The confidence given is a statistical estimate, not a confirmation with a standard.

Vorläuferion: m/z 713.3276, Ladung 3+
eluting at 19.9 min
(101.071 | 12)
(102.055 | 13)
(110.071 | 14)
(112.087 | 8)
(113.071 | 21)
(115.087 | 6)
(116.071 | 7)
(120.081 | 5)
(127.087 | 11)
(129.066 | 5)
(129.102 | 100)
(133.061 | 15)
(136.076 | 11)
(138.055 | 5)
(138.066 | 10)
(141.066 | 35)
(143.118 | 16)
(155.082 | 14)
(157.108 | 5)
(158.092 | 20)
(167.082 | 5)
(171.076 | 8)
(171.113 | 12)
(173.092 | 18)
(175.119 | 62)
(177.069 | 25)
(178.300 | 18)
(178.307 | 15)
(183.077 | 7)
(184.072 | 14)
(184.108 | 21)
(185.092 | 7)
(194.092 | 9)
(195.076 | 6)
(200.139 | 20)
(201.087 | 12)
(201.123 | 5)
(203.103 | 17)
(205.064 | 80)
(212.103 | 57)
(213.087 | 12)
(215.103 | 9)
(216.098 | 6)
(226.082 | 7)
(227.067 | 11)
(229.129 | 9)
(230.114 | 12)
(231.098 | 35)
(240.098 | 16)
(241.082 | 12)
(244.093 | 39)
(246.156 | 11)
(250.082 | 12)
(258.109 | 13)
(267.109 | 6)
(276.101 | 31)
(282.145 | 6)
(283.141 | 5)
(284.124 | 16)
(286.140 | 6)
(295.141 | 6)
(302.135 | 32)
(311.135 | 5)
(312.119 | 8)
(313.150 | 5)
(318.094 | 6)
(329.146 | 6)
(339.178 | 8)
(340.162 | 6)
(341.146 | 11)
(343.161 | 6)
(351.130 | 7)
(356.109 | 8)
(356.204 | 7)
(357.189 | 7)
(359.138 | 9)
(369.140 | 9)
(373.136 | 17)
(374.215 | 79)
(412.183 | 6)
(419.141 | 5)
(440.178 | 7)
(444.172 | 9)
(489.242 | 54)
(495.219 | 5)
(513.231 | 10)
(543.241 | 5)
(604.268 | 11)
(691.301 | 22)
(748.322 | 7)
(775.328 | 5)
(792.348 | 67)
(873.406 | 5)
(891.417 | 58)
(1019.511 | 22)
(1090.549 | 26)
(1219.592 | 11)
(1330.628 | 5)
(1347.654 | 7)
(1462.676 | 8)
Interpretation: M[Oxidation]GATEAVDQEAKVTSDDQAR [high]
Modifications: oxidation on M1
Chemical formula: C84H140N26O37S
Intensity explained: 56%
Cleavages seen: 15 of 19
Species: Scylla paramamosain
Measured neutral mass: 2136.961 Da
Order not fixed by the main ion series: M1-G2, T4-V7
Assignments: Q immonium (101.071), E immonium (102.055), R-NH3 immonium (112.087), b2-CH4SO (141.066), y1-H2O (157.108), y1-NH3 (158.092), y1 (175.119), a2 (177.069), b2 (205.064), b3-CH4SO (212.103), y2-NH3 (229.129), internal GAT (230.114), y2 (246.156), b3 (276.101), internal ATE-H2O (284.124), internal AVD (286.140), internal ATE (302.135), internal QEA-H2O (311.135), b4-CH4SO (313.150), internal SDD (318.094), internal QEA (329.146), internal VDQ (343.161), y3-H2O (356.204), y3-NH3 (357.189), b4-H2O (359.138), internal DQE (373.136), y3 (374.215), internal TSDD (419.141), internal DQEA (444.172), y4 (489.242), b6-CH4SO (513.231), y5 (604.268), y6 (691.301), y7-NH3 (775.328), y7 (792.348), y8-H2O (873.406), y8 (891.417), y9 (1019.511), y10 (1090.549), y11 (1219.592), y12-NH3 (1330.628), y12 (1347.654), y13 (1462.676)

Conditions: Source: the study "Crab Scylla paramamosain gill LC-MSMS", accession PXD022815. The biological material was derived from Scylla paramamosain. The digest was prepared with trypsin. Mass spectrometer: Orbitrap Fusion Lumos. Fragmentation method: HCD.